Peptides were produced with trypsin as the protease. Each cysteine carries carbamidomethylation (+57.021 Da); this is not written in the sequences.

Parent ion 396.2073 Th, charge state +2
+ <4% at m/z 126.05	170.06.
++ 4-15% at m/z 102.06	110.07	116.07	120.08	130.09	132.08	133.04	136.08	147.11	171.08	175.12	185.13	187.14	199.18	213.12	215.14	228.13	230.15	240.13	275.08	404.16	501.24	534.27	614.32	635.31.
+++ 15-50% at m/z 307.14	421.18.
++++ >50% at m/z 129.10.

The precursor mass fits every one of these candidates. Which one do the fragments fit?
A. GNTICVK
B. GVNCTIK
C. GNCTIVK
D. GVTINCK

D, peptide GVTINCK.

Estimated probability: 0.99
Identified fragments:
  129.10 a2
  130.09 y1-NH3
  133.04 imm(C(cam))
  147.11 y1
  187.14 internal TI-CO
  215.14 internal TI
  228.13 internal IN
  230.15 a3
  240.13 b3-H2O
  275.08 internal NC
  307.14 y2
  404.16 y3-NH3
  421.18 y3
  534.27 y4
  635.31 y5